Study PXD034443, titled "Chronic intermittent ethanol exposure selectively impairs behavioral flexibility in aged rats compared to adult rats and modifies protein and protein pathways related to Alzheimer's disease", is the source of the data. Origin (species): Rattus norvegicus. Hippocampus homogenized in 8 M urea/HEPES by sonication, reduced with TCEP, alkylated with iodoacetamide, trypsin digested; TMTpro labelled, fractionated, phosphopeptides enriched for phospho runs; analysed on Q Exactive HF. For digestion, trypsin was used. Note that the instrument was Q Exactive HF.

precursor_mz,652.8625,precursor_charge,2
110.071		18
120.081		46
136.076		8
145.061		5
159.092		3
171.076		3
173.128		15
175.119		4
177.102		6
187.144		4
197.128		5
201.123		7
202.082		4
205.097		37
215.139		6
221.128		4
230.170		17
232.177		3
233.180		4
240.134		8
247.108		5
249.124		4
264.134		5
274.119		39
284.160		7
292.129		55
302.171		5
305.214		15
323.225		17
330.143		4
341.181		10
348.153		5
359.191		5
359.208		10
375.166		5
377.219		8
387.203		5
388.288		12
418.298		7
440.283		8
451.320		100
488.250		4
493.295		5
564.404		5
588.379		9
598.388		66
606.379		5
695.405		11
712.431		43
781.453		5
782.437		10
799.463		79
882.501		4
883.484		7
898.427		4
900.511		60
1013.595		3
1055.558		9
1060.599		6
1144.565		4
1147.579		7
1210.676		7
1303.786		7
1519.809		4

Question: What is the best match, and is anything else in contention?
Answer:
1) FGSLTSNFK[+304.2071] | near certain

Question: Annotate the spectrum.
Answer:
120.081 imm F
145.061 internal-GS
173.128 internal-SL-CO
177.102 a2
187.144 internal-LT-CO
197.128 internal-LT-H2O
201.123 internal-SL
202.082 internal-SN
205.097 b2
215.139 internal-LT
264.134 a3
274.119 b3-H2O
284.160 internal-SLT-H2O
292.129 b3
302.171 internal-SLT
305.214 tag ion
359.191 internal-GSLT
387.203 b4-H2O
451.320 y1
488.250 b5-H2O
598.388 y2
695.405 y3-NH3
712.431 y3
781.453 y4-H2O
782.437 y4-NH3
799.463 y4
882.501 y5-H2O
883.484 y5-NH3
900.511 y5
1013.595 y6

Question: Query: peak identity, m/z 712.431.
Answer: Identity of m/z 712.431: y3 - the last 3 residues (NFK), charge 1+.